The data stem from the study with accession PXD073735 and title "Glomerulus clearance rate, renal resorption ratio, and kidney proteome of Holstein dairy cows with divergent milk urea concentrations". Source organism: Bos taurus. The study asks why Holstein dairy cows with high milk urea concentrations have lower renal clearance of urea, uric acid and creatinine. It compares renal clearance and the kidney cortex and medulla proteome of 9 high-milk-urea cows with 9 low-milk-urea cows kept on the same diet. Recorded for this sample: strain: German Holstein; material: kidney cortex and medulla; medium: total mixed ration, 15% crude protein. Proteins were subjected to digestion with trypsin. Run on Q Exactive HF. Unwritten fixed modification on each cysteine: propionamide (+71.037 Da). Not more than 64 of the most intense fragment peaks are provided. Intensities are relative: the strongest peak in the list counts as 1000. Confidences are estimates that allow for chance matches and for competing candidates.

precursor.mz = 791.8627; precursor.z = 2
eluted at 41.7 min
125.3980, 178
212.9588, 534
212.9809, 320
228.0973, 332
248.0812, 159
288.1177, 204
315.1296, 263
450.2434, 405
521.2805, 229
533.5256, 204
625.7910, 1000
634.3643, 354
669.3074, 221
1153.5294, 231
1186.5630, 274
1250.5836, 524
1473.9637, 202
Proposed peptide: SSASPEQM(ox)DLAFQR [strong]
Mods: oxidation on M8
Matched intensity: 63%
Backbone bonds with an ion: 6 of 13
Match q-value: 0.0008
Protein: Kynurenine/alpha-aminoadipate aminotransferase, mitochondrial (AADAT, Q5E9N4)
Location: 403-416
Protein's organism: Bos taurus
Precursor neutral mass: 1581.711 Da
Cleavage: one end was not made by the enzyme
Peaks accounted for: 228.0973 -> b_3-H2O, 315.1296 -> b_4-H2O, 450.2434 -> y_3, 521.2805 -> y_4, 625.7910 -> y_10 2+, 634.3643 -> y_5, 669.3074 -> y_11 2+, 1153.5294 -> y_9, 1250.5836 -> y_10